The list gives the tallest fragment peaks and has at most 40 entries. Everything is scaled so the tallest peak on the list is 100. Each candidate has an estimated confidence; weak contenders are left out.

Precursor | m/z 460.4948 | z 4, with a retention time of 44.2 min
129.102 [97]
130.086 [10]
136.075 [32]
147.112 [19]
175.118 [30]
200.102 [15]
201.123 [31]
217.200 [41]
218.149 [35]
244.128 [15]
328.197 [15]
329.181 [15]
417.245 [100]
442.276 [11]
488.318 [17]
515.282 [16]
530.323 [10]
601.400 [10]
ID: KDASLAELHSAADIAQAK
Match confidence: fairly confident
Modified residues: none
Elemental formula: C78H131N23O28
Monoisotopic mass: 1837.9534 Da
Precursor error: -1.8 ppm
Explained intensity: 73%
Backbone bonds with an ion: 6 of 17
Protein match: ABC transporter, ATP-binding protein (SMU_905, Q8DUL6)
Position in protein: 433-450
Species: Streptococcus mutans
Neutral mass: 1837.950 Da
Residues whose order the peaks leave open: K1-D2, A3-L5, A6-D13, A15-Q16
Annotated peaks:
y4 417.245
y1-H2O 129.102
y2 218.149
y2-NH3 201.123
y1 147.112
b5 515.282
int AQ 200.102
y3-NH3 329.181
y3-H2O 328.197
b2 244.128
y1-NH3 130.086
y5 530.323

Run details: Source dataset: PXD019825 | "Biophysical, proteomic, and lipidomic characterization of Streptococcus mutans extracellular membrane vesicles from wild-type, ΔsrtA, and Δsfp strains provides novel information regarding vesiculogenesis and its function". Sample species: Streptococcus mutans serotype C. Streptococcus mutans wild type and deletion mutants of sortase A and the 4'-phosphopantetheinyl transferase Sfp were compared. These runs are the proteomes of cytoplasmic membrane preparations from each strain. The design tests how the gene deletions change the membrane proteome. Sample conditions: material: cytoplasmic membrane; medium: Terleckyj defined medium; genotype: srtA deletion. Proteins were digested with trypsin. The data come from Q Exactive HF.